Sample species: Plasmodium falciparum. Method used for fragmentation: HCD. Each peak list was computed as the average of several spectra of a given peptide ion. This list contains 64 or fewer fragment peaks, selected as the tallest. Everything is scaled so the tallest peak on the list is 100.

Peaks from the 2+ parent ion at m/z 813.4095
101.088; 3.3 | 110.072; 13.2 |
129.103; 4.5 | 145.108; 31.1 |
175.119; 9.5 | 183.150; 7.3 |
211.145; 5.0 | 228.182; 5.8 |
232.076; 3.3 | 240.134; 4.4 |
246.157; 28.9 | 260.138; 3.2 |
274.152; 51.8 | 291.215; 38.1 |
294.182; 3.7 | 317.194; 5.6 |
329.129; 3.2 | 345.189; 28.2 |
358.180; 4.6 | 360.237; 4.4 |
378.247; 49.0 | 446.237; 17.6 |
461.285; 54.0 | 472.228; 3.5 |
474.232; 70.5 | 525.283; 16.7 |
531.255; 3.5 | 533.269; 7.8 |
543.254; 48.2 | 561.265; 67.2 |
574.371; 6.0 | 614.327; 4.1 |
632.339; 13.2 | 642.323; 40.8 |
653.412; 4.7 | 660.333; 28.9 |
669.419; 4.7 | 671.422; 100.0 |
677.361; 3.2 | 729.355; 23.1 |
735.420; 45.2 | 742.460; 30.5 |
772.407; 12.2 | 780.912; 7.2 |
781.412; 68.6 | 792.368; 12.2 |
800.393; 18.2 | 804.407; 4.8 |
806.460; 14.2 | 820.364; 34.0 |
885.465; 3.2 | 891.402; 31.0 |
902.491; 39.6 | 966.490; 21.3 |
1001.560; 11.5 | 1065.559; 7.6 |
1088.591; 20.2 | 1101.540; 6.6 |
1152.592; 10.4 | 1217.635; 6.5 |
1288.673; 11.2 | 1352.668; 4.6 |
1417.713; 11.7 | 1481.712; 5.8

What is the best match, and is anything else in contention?
[+144.1021]-EAESVC[+57.0215]APIM[+15.9949]SK[+144.1021]
Confidence in the match: 0.99
Alternative assignments: none close

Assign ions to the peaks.
145.108 → intact tag
183.150 → int(PI-CO)
211.145 → int(PI)
232.076 → int(C[+57.0215]A)
246.157 → a1
274.152 → b1
291.215 → y1
317.194 → a2
329.129 → int(C[+57.0215]AP)
345.189 → b2
358.180 → int(PIM[+15.9949])
360.237 → y2-H2O
378.247 → y2
446.237 → a3
461.285 → y3-CH4SO
474.232 → b3
525.283 → y3
533.269 → a4
543.254 → b4-H2O
561.265 → b4
574.371 → y4-CH4SO
632.339 → a5
642.323 → b5-H2O
660.333 → b5
671.422 → y5-CH4SO
735.420 → y5
742.460 → y6-CH4SO
781.412 → p-CH4SO²⁺
792.368 → a6
804.407 → p-H2O²⁺
806.460 → y6
820.364 → b6
891.402 → b7
902.491 → y7-CH4SO
966.490 → y7
1001.560 → y8-CH4SO
1065.559 → y8
1088.591 → y9-CH4SO
1101.540 → b9
1152.592 → y9
1217.635 → y10-CH4SO
1288.673 → y11-CH4SO
1352.668 → y11

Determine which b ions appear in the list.
b1, b2, b3, b4, b5, b6, b7 and b9.

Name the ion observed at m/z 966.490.
m/z 966.490 is assigned as y7, that is, the last 7 residues (CAPIMSK), charge 1+.

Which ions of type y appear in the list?
y1, y2, y3, y5, y6, y7, y8, y9 and y11.